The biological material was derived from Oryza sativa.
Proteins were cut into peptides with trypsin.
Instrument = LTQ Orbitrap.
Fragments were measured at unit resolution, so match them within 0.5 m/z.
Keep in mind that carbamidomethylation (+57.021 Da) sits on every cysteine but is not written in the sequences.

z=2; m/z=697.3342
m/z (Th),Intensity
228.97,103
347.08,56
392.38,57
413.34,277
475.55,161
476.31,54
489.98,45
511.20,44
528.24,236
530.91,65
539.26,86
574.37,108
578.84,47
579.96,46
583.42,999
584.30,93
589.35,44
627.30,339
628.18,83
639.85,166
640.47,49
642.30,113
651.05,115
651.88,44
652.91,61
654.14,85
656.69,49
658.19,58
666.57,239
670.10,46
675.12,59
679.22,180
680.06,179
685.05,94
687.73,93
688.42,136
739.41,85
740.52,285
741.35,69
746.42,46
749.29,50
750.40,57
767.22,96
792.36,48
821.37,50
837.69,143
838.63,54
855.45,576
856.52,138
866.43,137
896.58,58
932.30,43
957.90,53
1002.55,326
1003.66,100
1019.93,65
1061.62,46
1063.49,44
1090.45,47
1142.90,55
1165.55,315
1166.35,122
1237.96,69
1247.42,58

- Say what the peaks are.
  583.42 -> y9(2+), 855.45 -> y7, 627.30 -> y5, 1002.55 -> y8, 1165.55 -> y9, 740.52 -> y6, 413.34 -> y3, 528.24 -> y4, 639.85 -> y10(2+), 856.52 -> y7 13C, 866.43 -> b7, 688.42 -> precursor-18(2+), 1166.35 -> y9 13C, 574.37 -> y9-18(2+), 228.97 -> b2, 1003.66 -> y8 13C, 767.22 -> b6, 539.26 -> b4, 654.14 -> b5, 739.41 -> a6, 628.18 -> y5 13C, 741.35 -> y6 13C, 1247.42 -> b10, 749.29 -> b6-18

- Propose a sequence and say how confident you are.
  DIYFDLVDHEK
Assignment confidence: 0.99
Lower-ranked matches: -